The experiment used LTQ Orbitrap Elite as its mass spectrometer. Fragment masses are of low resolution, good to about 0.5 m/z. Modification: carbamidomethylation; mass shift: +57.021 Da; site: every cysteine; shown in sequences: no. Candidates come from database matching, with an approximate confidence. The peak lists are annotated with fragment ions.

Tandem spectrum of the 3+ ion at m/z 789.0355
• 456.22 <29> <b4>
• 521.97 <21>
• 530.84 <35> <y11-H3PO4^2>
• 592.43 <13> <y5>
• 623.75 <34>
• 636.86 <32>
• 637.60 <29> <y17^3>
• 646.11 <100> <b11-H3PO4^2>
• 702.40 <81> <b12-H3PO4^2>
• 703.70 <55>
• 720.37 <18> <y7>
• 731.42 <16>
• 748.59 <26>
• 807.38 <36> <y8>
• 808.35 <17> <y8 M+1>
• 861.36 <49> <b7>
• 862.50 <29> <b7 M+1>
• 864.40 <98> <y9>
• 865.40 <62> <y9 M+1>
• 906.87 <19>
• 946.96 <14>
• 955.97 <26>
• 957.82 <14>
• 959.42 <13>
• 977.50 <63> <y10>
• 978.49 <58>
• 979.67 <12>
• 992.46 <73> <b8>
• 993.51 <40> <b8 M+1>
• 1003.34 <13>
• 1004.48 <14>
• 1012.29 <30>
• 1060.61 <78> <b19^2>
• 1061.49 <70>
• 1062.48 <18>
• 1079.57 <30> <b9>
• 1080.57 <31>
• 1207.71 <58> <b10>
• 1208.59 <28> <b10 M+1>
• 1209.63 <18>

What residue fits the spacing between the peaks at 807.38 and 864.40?
For a gap of 57.02, the match is glycine (G), with residue mass 57.02.

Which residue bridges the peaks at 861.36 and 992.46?
Spacing 131.10 -> methionine (M), residue mass 131.04.

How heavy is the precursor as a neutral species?
The neutral mass is 2364.085 Da, from (m/z − 1.00728) × 3.

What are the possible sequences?
ALRDEYIMSKT[+79.9663]LGSGACGEVK
Match confidence: 85%
Next best: ALRDEYIMS[+79.9663]KTLGSGACGEVK - 10%